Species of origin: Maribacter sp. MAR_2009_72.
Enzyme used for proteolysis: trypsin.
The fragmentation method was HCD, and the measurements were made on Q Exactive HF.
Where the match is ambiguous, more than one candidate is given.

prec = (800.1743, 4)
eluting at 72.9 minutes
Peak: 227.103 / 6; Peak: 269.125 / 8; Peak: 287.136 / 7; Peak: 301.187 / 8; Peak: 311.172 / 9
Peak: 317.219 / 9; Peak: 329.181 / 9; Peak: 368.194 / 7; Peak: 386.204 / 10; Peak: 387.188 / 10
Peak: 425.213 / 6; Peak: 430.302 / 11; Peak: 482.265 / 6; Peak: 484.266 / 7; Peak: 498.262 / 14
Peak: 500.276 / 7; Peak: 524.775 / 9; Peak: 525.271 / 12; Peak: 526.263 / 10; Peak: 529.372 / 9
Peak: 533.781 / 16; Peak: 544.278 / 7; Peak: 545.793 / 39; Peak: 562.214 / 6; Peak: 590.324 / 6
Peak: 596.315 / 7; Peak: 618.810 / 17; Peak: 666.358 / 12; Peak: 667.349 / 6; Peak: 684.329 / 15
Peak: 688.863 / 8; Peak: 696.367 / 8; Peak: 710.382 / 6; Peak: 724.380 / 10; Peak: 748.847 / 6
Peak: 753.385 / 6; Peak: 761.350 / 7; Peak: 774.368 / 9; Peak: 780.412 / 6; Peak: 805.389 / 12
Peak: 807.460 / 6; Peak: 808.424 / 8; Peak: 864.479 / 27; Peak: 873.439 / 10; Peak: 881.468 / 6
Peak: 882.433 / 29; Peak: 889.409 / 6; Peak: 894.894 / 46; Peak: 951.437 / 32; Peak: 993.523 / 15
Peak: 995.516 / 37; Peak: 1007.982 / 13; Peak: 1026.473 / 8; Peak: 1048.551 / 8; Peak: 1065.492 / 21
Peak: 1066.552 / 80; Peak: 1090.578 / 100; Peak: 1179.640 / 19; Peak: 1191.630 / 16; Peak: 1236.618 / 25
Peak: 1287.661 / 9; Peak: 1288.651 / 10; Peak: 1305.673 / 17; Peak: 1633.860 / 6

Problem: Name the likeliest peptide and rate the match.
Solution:
  NTLSHLSELALGGTAVGTGLNTPEGYDVLVAK (confidence 99%)

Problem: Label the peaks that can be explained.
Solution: 227.103 -> int PE; 287.136 -> int GGTA; 301.187 -> a3; 311.172 -> b3-18; 317.219 -> y3; 329.181 -> b3; 368.194 -> b7-18^2+; 386.204 -> int TGLN; 425.213 -> int SHLS; 430.302 -> y4; 498.262 -> b9^2+; 524.775 -> b10-18^2+; 525.271 -> b10-17^2+; 529.372 -> y5; 533.781 -> b10^2+; 545.793 -> y10^2+; 562.214 -> int PEGYD; 590.324 -> b11^2+; 596.315 -> y11^2+; 666.358 -> b6; 688.863 -> b14-18^2+; 724.380 -> b15-18^2+; 753.385 -> b7; 807.460 -> y7; 808.424 -> y16-18^2+; 864.479 -> y8; 881.468 -> b19-18^2+; 882.433 -> b8; 993.523 -> y9; 995.516 -> b9; 1048.551 -> b10-18; 1066.552 -> b10; 1090.578 -> y10; 1179.640 -> b11; 1191.630 -> y11; 1287.661 -> y12-18; 1288.651 -> y12-17; 1305.673 -> y12; 1633.860 -> y16

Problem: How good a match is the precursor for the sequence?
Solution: Computed m/z 800.1727, giving +2.0 ppm error.